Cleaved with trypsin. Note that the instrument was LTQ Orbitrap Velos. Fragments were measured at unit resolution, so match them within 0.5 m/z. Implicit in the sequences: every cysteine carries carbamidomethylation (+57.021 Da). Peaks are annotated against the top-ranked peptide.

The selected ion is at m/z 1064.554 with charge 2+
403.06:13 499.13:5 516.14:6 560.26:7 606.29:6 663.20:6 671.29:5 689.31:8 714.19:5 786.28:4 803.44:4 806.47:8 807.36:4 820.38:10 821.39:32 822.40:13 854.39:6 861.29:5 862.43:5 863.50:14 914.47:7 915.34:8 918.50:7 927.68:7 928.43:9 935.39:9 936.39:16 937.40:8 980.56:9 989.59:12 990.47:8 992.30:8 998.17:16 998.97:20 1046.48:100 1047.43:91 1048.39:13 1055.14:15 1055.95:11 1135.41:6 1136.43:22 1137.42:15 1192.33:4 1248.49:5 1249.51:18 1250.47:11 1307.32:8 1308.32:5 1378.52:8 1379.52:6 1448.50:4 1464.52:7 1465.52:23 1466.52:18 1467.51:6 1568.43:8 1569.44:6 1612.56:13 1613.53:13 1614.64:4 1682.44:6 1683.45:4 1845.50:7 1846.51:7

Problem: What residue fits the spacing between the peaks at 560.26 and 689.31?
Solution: The spacing of 129.05 matches glutamate (E), whose residue mass is 129.04.

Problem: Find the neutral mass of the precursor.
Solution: From (m/z − 1.00728) × 2 we get 2127.093 Da.

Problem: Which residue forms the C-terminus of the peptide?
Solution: Lysine (K).

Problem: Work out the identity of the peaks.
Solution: {"y4": 560.26, "y5 +E": 689.31, "y6 +K(+4)": 821.39, "y7 +D": 936.39, "y9 +AE": 1136.43, "y10 +L": 1249.51, "y11 +E": 1378.52, "y12 +S": 1465.52, "y13 +F": 1612.56, "y14^2 +L": 863.50, "b3 +CLE": 403.06, "b4 +L": 516.14, "b5 +F": 663.20, "b8 +SEL": 992.30, "b10 +AE": 1192.33, "b11 +D": 1307.32, "b13 +K(+4)E": 1568.43, "b16^2 +NYK(+4)": 989.59, "y5-H2O": 671.29, "y6-H2O": 803.44, "y7-H2O": 918.50, "y12-NH3": 1448.50, "y14-H2O^2": 854.39, "b7-H2O": 861.29, "precursor-H2O^2": 1055.14, "y6 13C": 822.40, "y7 13C": 937.40, "y9 13C": 1137.42, "y10 13C": 1250.47, "b11 13C": 1308.32, "y11 13C": 1379.52, "y12 13C": 1466.52, "b13 13C": 1569.44, "y13 13C": 1613.53}

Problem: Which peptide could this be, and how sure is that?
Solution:
1. CLELFSELAEDK(+4)ENYK(+4)K(+4)	secure, 99%

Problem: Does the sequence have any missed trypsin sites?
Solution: There are none.

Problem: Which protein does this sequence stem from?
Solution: Heat shock protein HSP 90-beta (HSP90AB1, P08238), residues 412 to 428.